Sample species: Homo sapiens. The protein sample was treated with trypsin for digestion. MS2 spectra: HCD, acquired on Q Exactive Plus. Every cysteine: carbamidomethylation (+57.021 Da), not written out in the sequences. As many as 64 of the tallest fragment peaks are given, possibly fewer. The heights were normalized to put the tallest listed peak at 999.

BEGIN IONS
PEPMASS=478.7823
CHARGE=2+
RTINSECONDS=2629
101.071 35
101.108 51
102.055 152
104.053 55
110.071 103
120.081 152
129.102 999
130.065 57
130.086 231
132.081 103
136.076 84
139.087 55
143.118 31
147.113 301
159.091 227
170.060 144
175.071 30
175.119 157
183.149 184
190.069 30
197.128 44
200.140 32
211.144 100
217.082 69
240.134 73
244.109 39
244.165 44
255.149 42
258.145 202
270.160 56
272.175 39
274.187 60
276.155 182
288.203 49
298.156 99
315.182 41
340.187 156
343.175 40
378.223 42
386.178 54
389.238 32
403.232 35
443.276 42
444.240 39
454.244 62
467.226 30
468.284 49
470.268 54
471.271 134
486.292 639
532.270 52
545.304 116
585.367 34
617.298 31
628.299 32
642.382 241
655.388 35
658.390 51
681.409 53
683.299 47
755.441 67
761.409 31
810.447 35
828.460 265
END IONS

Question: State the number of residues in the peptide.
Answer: It has 8 residues.

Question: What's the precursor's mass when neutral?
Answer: 955.550 Da, from (m/z − 1.00728) × 2.

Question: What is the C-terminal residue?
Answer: Lysine, symbol K.

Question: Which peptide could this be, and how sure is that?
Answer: KWGVPIEK
Estimated confidence: secure, 99%
Other contenders: -

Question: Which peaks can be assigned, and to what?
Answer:
  101.108 a1
  102.055 immonium E
  129.102 y1-H2O
  130.086 y1-NH3
  147.113 y1
  159.091 immonium W
  183.149 internal PI-CO
  197.128 internal VP
  211.144 internal PI
  244.109 internal WG
  258.145 y2-H2O
  276.155 y2
  298.156 b2-NH3
  315.182 b2
  340.187 internal PIE
  343.175 internal WGV
  389.238 y3
  443.276 a4
  454.244 b4-NH3
  468.284 y4-H2O
  470.268 precursor-NH3++
  471.271 b4
  486.292 y4
  642.382 y6
  681.409 b6
  810.447 b7
  828.460 y7

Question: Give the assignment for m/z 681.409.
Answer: m/z 681.409 is labelled b6, which refers to the first 6 residues (KWGVPI), charge 1+.